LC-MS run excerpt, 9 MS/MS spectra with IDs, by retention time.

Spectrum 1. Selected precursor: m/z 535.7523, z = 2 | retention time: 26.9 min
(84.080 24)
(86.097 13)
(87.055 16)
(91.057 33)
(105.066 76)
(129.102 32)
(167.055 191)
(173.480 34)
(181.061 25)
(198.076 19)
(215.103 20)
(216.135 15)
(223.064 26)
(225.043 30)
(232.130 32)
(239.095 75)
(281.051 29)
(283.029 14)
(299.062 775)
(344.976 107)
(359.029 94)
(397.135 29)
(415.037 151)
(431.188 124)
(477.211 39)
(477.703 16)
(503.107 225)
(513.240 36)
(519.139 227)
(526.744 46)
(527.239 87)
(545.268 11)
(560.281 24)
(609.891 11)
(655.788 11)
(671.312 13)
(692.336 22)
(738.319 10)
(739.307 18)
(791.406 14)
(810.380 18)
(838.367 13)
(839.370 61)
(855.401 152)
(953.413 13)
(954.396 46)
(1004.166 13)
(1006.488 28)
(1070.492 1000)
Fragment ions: 232.13: y2 +NV, 855.40: y7, 545.27: b5, 692.34: b6 +F, 839.37: b7 +M[Oxidation], 953.41: b8 +N, 477.21: b8++, 215.10: y2-NH3, 791.41: y7-CH4SO, 526.74: precursor-H2O++, 527.24: precursor-NH3++, 1070.49: precursor, 84.08: imm(K-NH3), 87.06: imm(N)
Rank 1: SQSKNFM[Oxidation]NV 90%
Matched intensity: 37% | Taxon: Homo sapiens

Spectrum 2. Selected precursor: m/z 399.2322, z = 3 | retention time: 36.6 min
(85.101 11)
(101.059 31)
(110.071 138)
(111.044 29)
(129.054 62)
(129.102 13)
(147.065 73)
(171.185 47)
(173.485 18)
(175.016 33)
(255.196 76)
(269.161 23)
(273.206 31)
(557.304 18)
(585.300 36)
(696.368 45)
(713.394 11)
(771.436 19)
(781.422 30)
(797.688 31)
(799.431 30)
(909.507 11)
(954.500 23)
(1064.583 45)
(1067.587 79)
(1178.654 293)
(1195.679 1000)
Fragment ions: 269.16: y2 +HL, 954.50: y8, 1067.59: y9 +L, 713.39: b6, 1064.58: b9 +ITH, 696.37: b6-NH3, 909.51: b8-H2O, 1195.68: precursor, 110.07: imm(H)
Rank 1: KLREGEITHL 99%
Matched intensity: 61% | Taxon: Homo sapiens

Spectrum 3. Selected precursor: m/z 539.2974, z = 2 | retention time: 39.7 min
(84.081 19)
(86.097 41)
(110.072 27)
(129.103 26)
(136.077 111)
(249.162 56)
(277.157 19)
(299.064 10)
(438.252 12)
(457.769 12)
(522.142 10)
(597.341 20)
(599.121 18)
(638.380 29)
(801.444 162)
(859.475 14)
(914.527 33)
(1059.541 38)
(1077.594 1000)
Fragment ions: 638.38: y6, 801.44: y7 +Y, 914.53: y8 +L, 457.77: y8++, 277.16: b2 +YL, 249.16: a2, 1077.59: precursor, 86.10: imm(L/I), 110.07: imm(H), 136.08: imm(Y)
Rank 1: YLYVRAHGV 90%
Matched intensity: 90% | Taxon: Homo sapiens

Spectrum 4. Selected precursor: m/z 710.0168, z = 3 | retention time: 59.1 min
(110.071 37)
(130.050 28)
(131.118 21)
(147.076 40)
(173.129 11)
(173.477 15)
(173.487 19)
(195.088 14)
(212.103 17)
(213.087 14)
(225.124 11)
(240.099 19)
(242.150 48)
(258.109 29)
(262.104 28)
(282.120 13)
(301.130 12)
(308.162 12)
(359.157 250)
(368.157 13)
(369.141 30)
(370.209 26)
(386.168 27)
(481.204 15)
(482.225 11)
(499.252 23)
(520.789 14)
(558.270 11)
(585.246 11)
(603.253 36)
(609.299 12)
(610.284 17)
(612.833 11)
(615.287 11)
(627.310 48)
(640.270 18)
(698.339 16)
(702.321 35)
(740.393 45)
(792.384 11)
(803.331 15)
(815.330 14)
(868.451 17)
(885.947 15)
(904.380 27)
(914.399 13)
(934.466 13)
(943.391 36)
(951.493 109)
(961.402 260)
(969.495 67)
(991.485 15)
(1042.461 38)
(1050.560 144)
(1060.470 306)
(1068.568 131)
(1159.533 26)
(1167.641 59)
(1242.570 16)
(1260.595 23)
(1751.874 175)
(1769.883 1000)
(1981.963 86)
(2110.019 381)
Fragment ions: 147.08: y1 +Q, 262.10: y2 +D, 359.16: y3 +P, 640.27: y6 +HGS, 803.33: y7 +Y, 904.38: y8 +T, 961.40: y9 +G, 481.20: y9++, 1060.47: y10 +V, 1159.53: y11 +V, 1260.60: y12 +T, 242.15: b2 +LQ, 370.21: b3 +Q, 499.25: b4 +E, 627.31: b5 +Q, 740.39: b6 +L, 868.45: b7 +Q, 969.50: b8 +T, 1068.57: b9 +V, 1167.64: b10 +V, 1769.88: b16, 1981.96: b18 +PD, 991.49: b18++, 130.05: y1-NH3, 943.39: y9-H2O, 1042.46: y10-H2O, 1242.57: y12-H2O, 225.12: b2-NH3, 482.23: b4-NH3, 609.30: b5-H2O, 610.28: b5-NH3, 951.49: b8-H2O, 1050.56: b9-H2O, 1751.87: b16-H2O, 195.09: HG internal, 213.09: PD internal, 240.10: QE-H2O internal, 258.11: QE internal, 282.12: HGS internal, 301.13: YH internal, 368.16: QQE-H2O internal, 386.17: QQE internal, 110.07: imm(H)
Rank 1: LQQEQLQTVVGTYHGSPDQ 99%
Matched intensity: 82% | Taxon: Homo sapiens

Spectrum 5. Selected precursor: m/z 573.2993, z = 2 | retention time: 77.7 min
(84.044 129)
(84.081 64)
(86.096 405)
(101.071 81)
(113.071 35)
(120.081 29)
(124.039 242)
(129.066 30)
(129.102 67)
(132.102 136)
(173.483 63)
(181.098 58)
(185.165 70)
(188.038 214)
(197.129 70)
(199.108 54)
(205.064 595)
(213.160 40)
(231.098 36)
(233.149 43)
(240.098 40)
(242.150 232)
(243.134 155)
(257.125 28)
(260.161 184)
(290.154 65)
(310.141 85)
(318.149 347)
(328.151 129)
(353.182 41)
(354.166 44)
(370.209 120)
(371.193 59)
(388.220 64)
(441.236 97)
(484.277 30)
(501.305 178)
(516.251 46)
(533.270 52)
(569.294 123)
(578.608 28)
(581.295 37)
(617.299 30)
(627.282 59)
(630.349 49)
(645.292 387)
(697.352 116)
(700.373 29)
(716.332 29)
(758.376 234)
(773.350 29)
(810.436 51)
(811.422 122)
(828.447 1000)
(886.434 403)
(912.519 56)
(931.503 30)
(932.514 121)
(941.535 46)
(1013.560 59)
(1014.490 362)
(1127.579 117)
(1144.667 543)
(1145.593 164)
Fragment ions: 132.10: y1 +L, 260.16: y2 +Q, 388.22: y3 +Q, 501.31: y4 +L, 630.35: y5 +E, 828.45: y7 +PT, 941.54: y8 +I, 205.06: b2 +GM[Oxidation], 318.15: b3 +I, 516.25: b5 +PT, 645.29: b6 +E, 758.38: b7 +L, 886.43: b8 +Q, 1014.49: b9 +Q, 242.15: y2-H2O, 243.13: y2-NH3, 370.21: y3-H2O, 371.19: y3-NH3, 484.28: y4-NH3, 810.44: y7-H2O, 811.42: y7-NH3, 581.30: b6-CH4SO, 627.28: b6-H2O, 290.15: a3, 617.30: a6, 1145.59: precursor, 181.10: PT-H2O internal, 199.11: PT internal, 231.10: TE internal, 257.13: QQ internal, 310.14: PTE-H2O internal, 328.15: PTE internal, 441.24: IPTE internal, 569.29: PTELQ internal, 697.35: PTELQQ internal, 84.04: imm(E-H2O), 86.10: imm(L/I), 101.07: imm(Q)
Rank 1: GM[Oxidation]IPTELQQL 99%
Matched intensity: 75% | Taxon: Homo sapiens

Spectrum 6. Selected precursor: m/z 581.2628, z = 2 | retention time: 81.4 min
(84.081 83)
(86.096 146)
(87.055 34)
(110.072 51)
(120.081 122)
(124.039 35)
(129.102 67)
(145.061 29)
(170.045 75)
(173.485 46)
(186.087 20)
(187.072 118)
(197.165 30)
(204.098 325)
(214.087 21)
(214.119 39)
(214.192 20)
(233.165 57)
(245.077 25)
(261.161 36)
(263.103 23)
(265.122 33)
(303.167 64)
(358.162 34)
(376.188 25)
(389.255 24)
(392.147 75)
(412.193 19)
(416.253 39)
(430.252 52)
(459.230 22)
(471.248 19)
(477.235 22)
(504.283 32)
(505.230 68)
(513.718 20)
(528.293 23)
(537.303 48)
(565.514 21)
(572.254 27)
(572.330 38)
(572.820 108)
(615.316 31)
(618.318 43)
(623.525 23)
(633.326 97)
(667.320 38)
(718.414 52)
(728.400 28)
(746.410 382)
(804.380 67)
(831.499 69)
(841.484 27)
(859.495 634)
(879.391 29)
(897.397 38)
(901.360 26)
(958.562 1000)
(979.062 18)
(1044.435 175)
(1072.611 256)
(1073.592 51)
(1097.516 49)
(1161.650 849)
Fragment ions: 265.12: y2 +M[Oxidation]V, 412.19: y3 +F, 901.36: y8, 261.16: b2 +FI, 376.19: b3 +D, 477.24: b4 +T, 897.40: b8, 1044.44: b9 +M[Oxidation], 459.23: b4-H2O, 879.39: b8-H2O, 233.17: a2, 572.25: precursor-H2O++, 86.10: imm(L/I), 120.08: imm(F)
Rank 1: FIDTEGSFM[Oxidation]V 90%
Matched intensity: 13% | Taxon: Homo sapiens
Probable co-eluting peptide: KIFDEILVNA, 2+, precursor 581.33. Ions: 204.10: y2, 303.17: y3, 389.26: b3, 416.25: y4, 504.28: b4, 633.33: b5, 746.41: b6, 859.50: b7, 958.56: b8, 1072.61: b9

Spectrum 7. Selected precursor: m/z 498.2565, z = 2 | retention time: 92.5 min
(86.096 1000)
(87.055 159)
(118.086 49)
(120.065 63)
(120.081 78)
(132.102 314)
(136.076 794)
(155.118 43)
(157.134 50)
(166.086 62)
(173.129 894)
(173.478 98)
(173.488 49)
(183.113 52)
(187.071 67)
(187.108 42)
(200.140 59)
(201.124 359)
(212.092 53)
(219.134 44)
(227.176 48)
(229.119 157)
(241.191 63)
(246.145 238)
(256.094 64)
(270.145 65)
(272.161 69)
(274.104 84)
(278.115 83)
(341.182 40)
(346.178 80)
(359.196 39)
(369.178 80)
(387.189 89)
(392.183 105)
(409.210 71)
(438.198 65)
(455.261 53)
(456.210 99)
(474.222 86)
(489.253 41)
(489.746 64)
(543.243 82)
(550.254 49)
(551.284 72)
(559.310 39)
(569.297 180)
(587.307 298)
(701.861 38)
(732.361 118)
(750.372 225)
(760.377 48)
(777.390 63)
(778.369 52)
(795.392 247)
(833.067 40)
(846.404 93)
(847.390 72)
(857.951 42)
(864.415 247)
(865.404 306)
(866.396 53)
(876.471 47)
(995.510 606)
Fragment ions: 132.10: y1 +L, 246.15: y2 +N, 409.21: y3 +Y, 795.39: y7, 201.12: b2 +SL, 272.16: b3 +A, 387.19: b4 +D, 474.22: b5 +S, 587.31: b6 +L, 750.37: b7 +Y, 864.42: b8 +N, 229.12: y2-NH3, 392.18: y3-NH3, 777.39: y7-H2O, 778.37: y7-NH3, 183.11: b2-H2O, 369.18: b4-H2O, 456.21: b5-H2O, 569.30: b6-H2O, 732.36: b7-H2O, 846.40: b8-H2O, 847.39: b8-NH3, 173.13: a2, 359.20: a4, 559.31: a6, 489.25: precursor-H2O++, 489.75: precursor-NH3++, 995.51: precursor, 187.07: AD internal, 256.09: ADS-H2O internal, 274.10: ADS internal, 278.12: YN internal, 86.10: imm(L/I), 87.06: imm(N), 136.08: imm(Y)
Rank 1: SLADSLYNL 99%
Matched intensity: 79% | Taxon: Homo sapiens

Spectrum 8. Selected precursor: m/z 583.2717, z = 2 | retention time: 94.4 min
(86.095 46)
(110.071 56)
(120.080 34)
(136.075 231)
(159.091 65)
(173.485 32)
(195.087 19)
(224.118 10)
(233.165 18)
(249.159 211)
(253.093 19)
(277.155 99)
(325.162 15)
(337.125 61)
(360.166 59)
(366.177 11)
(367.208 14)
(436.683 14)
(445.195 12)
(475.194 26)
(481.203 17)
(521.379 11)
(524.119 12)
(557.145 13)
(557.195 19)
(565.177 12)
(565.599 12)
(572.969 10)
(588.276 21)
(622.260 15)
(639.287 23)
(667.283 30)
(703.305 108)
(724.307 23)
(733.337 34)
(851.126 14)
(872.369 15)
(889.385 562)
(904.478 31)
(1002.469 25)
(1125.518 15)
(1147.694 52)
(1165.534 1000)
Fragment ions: 360.17: y3 +HGF, 475.19: y4 +D, 588.28: y5 +L, 703.31: y6 +D, 889.39: y7 +W, 445.20: y7++, 1002.47: y8 +L, 277.16: b2 +YL, 249.16: a2, 1165.53: precursor, 195.09: HG internal, 253.09: DH internal, 366.18: LDH internal, 481.20: DLDH internal, 86.10: imm(L/I), 110.07: imm(H), 120.08: imm(F), 136.08: imm(Y), 159.09: imm(W)
Rank 1: YLWDLDHGF 99%
Matched intensity: 84% | Taxon: Homo sapiens

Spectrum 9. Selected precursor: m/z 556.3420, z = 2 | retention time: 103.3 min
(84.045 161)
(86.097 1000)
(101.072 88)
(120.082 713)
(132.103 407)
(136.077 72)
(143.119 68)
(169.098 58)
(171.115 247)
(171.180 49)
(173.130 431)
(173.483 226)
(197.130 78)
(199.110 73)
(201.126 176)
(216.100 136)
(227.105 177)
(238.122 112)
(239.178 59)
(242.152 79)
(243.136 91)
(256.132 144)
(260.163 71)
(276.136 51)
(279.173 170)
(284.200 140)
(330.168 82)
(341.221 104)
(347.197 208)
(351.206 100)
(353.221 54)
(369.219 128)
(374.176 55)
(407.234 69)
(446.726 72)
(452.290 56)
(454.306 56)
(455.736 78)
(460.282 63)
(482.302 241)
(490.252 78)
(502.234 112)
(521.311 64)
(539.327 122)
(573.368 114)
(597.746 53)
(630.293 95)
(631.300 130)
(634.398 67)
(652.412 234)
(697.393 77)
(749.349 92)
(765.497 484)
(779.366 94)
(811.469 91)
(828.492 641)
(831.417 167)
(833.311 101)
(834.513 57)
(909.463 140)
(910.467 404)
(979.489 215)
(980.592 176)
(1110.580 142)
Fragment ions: 132.10: y1 +I, 260.16: y2 +Q, 347.20: y3 +S, 460.28: y4 +I, 573.37: y5 +L, 828.49: y8 +PAS, 171.12: b2 +VA, 284.20: b3 +L, 452.29: b5 +PA, 539.33: b6 +S, 652.41: b7 +L, 765.50: b8 +I, 980.59: b10 +SQ, 242.15: y2-H2O, 243.14: y2-NH3, 330.17: y3-NH3, 811.47: y8-NH3, 521.31: b6-H2O, 634.40: b7-H2O, 834.51: b9-H2O, 143.12: a2, 169.10: PA internal, 173.13: SL-CO internal, 201.13: SL internal, 216.10: SQ internal, 238.12: PAS-H2O internal, 256.13: PAS internal, 353.22: ALPA internal, 369.22: LPAS internal, 482.30: PASLI internal, 84.05: imm(Q-NH3), 86.10: imm(L/I), 101.07: imm(Q)
Rank 1: VALPASLISQI 99%
Matched intensity: 61% | Taxon: Homo sapiens

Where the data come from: Material from Homo sapiens was analysed. Experimental condition: run type: fraction series; strain: SK-N-MC expressing HLA-A*02:01; material: cells; health: Ewing sarcoma; treatment: untreated; extract: HLA class I peptides (bb7.2 immunoprecipitation); fraction: 7. Digestion protocol: none (no protease). The experiment used Orbitrap Fusion as its mass spectrometer.